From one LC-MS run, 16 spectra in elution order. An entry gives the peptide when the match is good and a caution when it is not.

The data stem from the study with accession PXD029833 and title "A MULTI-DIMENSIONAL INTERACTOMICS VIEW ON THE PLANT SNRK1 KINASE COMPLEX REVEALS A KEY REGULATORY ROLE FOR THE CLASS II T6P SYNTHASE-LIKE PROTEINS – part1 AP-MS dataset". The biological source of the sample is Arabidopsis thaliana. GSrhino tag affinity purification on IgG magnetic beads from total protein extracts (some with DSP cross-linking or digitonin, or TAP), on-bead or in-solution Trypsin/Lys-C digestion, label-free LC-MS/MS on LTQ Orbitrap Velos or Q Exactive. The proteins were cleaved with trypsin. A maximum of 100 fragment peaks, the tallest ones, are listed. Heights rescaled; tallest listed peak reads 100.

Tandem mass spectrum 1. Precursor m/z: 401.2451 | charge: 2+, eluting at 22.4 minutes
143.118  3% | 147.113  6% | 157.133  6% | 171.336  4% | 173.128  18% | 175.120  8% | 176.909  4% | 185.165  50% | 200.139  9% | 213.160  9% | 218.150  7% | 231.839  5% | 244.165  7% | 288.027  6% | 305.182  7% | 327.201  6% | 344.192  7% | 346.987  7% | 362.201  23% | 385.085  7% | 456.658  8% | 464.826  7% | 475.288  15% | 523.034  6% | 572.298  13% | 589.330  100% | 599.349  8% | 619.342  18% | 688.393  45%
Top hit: IVNLGSAK
Confidence: 99%
Peak identities: 589.330: y6, 185.165: a2, 688.393: y7, 362.201: y4, 475.288: y5, 572.298: y6-NH3, 213.160: b2, 200.139: y2-H2O, 344.192: y4-H2O, 305.182: y3, 218.150: y2, 147.113: y1, 327.201: b3

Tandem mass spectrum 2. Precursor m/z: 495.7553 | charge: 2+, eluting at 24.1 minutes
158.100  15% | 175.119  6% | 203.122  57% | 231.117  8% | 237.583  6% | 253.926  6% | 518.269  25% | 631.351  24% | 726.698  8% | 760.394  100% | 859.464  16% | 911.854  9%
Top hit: MVELTNQR
Confidence: 99%
Peak identities: 760.394: y6, 203.122: a2, 518.269: y4, 631.351: y5, 859.464: y7, 231.117: b2, 175.119: y1

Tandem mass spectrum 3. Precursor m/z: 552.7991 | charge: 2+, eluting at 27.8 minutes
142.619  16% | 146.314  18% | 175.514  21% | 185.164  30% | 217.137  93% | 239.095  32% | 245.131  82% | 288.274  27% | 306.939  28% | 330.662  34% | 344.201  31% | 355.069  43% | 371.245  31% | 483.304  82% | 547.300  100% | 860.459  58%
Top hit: MLVVDPM[+15.9949]KR
Confidence: 90%
Peak identities: 547.300: y4, 217.137: a2, 483.304: y4-CH4SO, 245.131: b2, 860.459: y7, 344.201: b3

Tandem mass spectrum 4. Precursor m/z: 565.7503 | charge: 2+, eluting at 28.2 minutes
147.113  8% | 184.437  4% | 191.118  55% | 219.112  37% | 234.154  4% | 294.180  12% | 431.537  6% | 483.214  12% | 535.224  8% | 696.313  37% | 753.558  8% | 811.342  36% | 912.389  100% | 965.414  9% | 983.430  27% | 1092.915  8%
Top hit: FATDGC[+57.0215]NAFK
Confidence: 99%
Peak identities: 912.389: y8, 191.118: a2, 219.112: b2, 696.313: y6, 811.342: y7, 983.430: y9, 294.180: y2, 483.214: y9-H2O++, 965.414: y9-H2O, 147.113: y1

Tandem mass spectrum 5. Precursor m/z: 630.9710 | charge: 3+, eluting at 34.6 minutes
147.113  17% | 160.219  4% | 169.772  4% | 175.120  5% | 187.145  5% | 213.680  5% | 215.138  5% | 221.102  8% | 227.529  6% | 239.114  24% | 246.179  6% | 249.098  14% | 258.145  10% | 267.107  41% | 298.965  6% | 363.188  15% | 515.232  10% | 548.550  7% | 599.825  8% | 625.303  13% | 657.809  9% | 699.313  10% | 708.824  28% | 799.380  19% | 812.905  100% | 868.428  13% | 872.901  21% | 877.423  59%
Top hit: HEWEQYREGVTLSEK
Confidence: 90%
Peak identities: 812.905: y13++, 877.423: y14++, 267.107: b2, 239.114: a2, 872.901: b14++, 799.380: b13-H2O++, 147.113: y1, 363.188: y3, 249.098: b2-H2O, 868.428: y14-H2O++, 625.303: precursor-NH3+++, 515.232: b7++, 699.313: b11-H2O++, 258.145: y2-H2O, 187.145: int. TL-CO, 215.138: int. TL

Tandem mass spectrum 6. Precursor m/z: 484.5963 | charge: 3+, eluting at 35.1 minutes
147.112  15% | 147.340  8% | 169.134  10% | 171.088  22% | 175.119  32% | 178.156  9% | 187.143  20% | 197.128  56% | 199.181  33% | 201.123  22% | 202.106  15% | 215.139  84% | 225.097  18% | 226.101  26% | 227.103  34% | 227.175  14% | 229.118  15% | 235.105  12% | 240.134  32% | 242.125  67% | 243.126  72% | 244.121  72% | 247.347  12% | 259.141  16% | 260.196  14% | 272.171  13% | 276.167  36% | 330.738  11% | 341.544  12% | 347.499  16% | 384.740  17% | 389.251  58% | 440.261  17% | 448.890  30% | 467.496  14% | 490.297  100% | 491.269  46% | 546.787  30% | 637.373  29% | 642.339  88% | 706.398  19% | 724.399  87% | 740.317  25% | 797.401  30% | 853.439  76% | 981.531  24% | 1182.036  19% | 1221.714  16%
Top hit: EIVEKESFTLTR
Confidence: 99%
Peak identities: 490.297: y4, 724.399: y6, 215.139: a2, 853.439: y7, 389.251: y3, 491.269: y8++, 276.167: y2, 175.119: y1, 797.401: b7-H2O, 546.787: y9-H2O++, 637.373: y5, 981.531: y8, 201.123: int. VE-CO, 259.141: y2-NH3, 229.118: int. VE, 235.105: int. SF

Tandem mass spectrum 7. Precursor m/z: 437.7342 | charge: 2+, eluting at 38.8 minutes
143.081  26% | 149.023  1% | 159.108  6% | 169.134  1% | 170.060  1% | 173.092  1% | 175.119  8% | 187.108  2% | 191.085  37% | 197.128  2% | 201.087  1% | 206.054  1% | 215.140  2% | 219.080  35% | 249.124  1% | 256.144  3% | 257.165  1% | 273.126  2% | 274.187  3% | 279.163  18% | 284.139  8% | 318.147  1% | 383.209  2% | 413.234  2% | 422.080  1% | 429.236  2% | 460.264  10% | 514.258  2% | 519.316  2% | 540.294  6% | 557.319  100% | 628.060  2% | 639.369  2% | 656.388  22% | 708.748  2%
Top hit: SMVPWVR
Confidence: 99%
Peak identities: 557.319: y4, 191.085: a2, 219.080: b2, 656.388: y5, 279.163: y4++, 460.264: y3, 175.119: y1, 284.139: int. PW, 540.294: y4-NH3, 256.144: int. PW-CO, 274.187: y2, 197.128: int. VP, 383.209: int. VPW, 318.147: b3, 169.134: int. VP-CO

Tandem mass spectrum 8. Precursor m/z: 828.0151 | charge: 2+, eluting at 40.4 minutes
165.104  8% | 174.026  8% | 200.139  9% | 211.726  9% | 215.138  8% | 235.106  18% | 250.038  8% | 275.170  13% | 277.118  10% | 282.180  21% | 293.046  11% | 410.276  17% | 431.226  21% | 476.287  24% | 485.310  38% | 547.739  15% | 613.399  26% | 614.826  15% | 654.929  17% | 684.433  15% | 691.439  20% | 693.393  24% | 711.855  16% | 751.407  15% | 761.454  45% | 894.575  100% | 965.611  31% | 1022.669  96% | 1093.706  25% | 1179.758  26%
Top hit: KYAITLAPIAKPLAGK
Confidence: 90%
Peak identities: 894.575: y9, 761.454: b7, 485.310: y5, 965.611: y10, 1179.758: y12, 613.399: y6, 476.287: b4, 282.180: int. LAP, 235.106: int. YA, 410.276: int. PIAK, 684.433: y7, 275.170: y3, 200.139: int. AK, 215.138: int. IT

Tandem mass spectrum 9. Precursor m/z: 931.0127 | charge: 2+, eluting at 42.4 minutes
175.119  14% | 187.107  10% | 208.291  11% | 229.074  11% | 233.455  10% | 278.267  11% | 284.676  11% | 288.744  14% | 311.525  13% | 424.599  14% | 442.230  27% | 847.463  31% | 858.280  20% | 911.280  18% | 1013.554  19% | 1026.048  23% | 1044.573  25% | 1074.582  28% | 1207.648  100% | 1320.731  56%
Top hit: VAVGDVIYIEANSGAVKR
Confidence: 90%
Peak identities: 1207.648: y11, 1320.731: y12, 442.230: b5, 1044.573: y10, 175.119: y1

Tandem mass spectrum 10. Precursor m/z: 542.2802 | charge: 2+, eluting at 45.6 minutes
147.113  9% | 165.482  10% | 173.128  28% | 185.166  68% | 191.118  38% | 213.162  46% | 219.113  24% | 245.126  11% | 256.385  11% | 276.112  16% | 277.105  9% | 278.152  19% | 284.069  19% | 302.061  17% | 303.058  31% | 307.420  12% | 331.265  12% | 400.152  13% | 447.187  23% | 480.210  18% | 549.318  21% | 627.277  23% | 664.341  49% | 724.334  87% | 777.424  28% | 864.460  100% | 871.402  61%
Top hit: VLFPFSDMK
Confidence: 99%
Peak identities: 724.334: y6, 185.166: a2, 871.402: y7, 213.162: b2, 447.187: int. PFSD, 627.277: y5, 278.152: y2, 480.210: y4, 147.113: y1

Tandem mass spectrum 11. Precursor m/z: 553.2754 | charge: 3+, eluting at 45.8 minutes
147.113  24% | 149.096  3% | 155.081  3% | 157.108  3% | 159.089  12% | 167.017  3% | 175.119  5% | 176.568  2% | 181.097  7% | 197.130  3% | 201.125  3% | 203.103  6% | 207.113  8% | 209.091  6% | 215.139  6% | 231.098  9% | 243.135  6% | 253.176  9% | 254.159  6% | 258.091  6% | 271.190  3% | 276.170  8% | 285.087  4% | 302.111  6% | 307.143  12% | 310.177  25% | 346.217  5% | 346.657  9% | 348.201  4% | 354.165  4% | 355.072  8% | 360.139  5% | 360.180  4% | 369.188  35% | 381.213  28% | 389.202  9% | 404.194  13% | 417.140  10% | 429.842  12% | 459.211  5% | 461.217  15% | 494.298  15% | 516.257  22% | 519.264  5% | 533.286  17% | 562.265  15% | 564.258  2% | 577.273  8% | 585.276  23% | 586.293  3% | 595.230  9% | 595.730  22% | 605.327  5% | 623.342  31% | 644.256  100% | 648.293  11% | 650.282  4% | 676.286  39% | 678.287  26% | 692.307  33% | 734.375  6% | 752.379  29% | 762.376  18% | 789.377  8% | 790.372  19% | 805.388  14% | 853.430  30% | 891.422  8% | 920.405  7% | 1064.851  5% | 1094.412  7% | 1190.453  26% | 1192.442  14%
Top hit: FKWDDLTEEIAYK
Confidence: 99%
Peak identities: 692.307: b5, 623.342: y5, 853.430: y7, 752.379: y6, 381.213: y3, 310.177: y2, 147.113: y1, 494.298: y4, 805.388: b6, 159.089: imm W, 417.140: int. WDD, 346.657: b5++, 276.170: b2, 577.273: b4, 734.375: y6-H2O, 605.327: y5-H2O, 360.139: int. TEE, 459.211: int. DLTE

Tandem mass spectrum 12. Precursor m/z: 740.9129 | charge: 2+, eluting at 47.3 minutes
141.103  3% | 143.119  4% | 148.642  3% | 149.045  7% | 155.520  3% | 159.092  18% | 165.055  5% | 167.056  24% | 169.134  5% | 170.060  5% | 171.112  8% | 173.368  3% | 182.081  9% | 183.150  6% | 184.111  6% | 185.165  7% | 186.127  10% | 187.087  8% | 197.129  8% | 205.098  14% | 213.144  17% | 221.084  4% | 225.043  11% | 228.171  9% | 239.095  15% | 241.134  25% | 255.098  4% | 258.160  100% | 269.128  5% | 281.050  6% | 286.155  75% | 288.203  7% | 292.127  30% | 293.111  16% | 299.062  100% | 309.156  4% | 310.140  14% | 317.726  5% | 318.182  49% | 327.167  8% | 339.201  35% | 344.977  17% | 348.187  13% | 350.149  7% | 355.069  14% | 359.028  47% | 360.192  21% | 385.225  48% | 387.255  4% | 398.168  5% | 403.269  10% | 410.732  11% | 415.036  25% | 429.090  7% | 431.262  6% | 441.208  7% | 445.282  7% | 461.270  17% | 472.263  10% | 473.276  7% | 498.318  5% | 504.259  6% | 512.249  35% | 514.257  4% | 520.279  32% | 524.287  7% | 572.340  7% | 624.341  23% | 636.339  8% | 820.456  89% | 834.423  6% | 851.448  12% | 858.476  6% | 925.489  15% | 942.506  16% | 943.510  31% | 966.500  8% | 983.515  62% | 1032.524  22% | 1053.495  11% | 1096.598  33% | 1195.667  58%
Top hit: WVVIYPVYINSK
Confidence: 99%
Peak identities: 258.160: a2, 820.456: y7, 286.155: b2, 983.515: y8, 1195.667: y10, 385.225: b3, 1096.598: y9, 624.341: y5, 360.192: int. YPV, 159.092: imm W, 461.270: y4, 348.187: y3, 410.732: y7++, 966.500: y8-NH3, 473.276: int. VIYP

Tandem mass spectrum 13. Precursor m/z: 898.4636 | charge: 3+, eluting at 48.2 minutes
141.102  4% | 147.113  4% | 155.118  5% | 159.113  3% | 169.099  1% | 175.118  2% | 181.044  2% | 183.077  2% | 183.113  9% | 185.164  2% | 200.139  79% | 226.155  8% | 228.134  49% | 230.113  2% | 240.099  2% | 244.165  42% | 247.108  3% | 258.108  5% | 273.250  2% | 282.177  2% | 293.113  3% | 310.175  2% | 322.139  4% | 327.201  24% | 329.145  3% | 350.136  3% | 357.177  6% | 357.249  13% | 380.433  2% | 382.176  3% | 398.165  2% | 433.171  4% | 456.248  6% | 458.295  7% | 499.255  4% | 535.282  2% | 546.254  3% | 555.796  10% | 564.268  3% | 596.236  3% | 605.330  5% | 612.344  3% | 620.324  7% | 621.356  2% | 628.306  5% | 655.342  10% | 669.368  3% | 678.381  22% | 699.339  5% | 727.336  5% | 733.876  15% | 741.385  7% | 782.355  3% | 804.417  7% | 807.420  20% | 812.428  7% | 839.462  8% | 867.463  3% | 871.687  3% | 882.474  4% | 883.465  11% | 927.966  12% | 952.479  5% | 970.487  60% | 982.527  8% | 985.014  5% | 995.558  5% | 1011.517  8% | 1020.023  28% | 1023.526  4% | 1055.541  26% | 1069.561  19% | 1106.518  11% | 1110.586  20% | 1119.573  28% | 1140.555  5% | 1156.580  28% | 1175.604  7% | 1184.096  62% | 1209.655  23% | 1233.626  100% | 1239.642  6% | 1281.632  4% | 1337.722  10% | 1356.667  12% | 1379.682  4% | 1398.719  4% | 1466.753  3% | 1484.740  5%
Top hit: NIVEQAAIRDVQEASVYEGYTLPK
Confidence: 99%
Peak identities: 1233.626: y22++, 200.139: a2, 1184.096: y21++, 970.487: y8, 228.134: b2, 244.165: y2, 1156.580: y10, 1020.023: y18++, 1119.573: y20++, 1055.541: y19++, 327.201: b3, 1209.655: b11, 678.381: y6, 1110.586: b10, 807.420: y7, 1069.561: y9, 733.876: b13++, 357.249: y3, 1356.667: y12, 927.966: y16++, 655.342: b6, 555.796: b10++, 1337.722: b12, 226.155: y2-H2O, 839.462: b8, 1011.517: y18-NH3++, 458.295: y4, 456.248: b4, 357.177: int. VEQ, 952.479: y8-H2O, 1484.740: y13, 605.330: b11++, 995.558: b9, 258.108: int. EQ, 322.139: int. GYT, 147.113: y1, 1466.753: b13, 350.136: int. YEG, 293.113: int. YE, 669.368: b12++, 329.145: int. EQA, 240.099: int. EQ-H2O, 621.356: y5, 535.282: y9++, 310.175: b3-NH3, 230.113: int. EQ-CO

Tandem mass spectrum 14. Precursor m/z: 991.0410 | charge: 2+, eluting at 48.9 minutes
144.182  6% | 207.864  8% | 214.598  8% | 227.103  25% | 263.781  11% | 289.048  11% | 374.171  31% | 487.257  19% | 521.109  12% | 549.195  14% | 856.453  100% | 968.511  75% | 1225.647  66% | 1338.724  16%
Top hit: VGIPEFLSGIGGGVETHIAK
Confidence: 60%
Peak identities: 856.453: y17++, 968.511: y10, 1225.647: y13, 374.171: int. PEF, 227.103: int. PE, 487.257: int. IPEF, 1338.724: y14

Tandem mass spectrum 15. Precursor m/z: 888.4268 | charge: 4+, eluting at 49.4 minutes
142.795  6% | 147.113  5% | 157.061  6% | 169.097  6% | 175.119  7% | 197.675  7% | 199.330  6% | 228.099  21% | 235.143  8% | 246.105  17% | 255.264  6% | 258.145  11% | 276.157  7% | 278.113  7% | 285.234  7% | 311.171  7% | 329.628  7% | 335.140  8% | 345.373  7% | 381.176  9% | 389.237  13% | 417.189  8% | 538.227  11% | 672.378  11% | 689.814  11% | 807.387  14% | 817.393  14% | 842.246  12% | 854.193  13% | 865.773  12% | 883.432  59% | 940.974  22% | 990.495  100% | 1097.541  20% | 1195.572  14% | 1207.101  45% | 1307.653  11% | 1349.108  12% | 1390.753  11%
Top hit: SSAYVDSPMSIGYNVTISAPHMHAMC[+57.0215]LQLLEK
Confidence: 60%
Peak identities: 990.495: y17++, 883.432: y15++, 1207.101: y21++, 228.099: b3-H2O, 246.105: b3, 389.237: y3, 258.145: y2-H2O, 276.157: y2, 278.113: int. YN, 157.061: b2-H2O, 169.097: int. AP, 147.113: y1

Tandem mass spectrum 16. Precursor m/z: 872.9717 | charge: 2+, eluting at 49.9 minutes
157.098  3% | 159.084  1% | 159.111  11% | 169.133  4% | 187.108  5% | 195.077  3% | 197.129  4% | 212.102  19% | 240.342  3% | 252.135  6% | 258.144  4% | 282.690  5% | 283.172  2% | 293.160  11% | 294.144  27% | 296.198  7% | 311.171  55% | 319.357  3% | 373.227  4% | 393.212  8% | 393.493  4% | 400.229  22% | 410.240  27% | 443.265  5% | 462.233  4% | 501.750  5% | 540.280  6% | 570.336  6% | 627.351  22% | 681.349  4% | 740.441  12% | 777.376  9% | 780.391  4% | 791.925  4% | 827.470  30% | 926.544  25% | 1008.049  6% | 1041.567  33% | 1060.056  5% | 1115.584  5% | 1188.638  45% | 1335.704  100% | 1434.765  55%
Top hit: NPVVFFDVSIGGIPAGR
Confidence: 99%
Peak identities: 1335.704: y13, 1434.765: y14, 311.171: b3, 1188.638: y12, 1041.567: y11, 827.470: y9, 410.240: b4, 294.144: b3-NH3, 926.544: y10, 627.351: y7, 400.229: y4, 212.102: b2, 740.441: y8, 293.160: b3-H2O, 159.111: int. VS-CO, 393.212: b4-NH3, 296.198: int. PVV, 540.280: b5-NH3, 570.336: y6, 187.108: int. VS, 443.265: int. PVVF, 258.144: int. SIG, 169.133: int. PV-CO, 197.129: int. PV, 195.077: b2-NH3, 283.172: a3